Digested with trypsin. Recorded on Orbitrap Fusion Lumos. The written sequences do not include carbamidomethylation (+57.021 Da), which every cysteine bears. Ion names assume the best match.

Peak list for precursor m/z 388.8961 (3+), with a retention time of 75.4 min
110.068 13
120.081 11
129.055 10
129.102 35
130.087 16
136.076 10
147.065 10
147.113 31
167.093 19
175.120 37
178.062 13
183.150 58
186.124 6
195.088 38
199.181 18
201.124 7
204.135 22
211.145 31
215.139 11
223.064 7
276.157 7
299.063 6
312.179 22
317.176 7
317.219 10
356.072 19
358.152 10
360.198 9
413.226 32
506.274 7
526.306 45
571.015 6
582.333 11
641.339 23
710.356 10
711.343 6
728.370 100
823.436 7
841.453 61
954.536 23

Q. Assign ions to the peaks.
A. {"y1 +R": 175.120, "y2 +H": 312.179, "y3 +T": 413.226, "y4 +L": 526.306, "y5 +D": 641.339, "y6 +S": 728.370, "y7 +L": 841.453, "y8 +L": 954.536, "b2 +IP": 211.145, "y6-H2O": 710.356, "y6-NH3": 711.343, "y7-H2O": 823.436, "a2": 183.150, "int LS": 201.124, "int LT": 215.139}

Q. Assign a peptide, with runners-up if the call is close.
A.
#1 IPLLSDLTHR | 0.99

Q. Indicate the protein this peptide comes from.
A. thioredoxin-dependent peroxiredoxin (g.19988, A0A1B6EHL8, Cuerna arida), residues 154 to 163.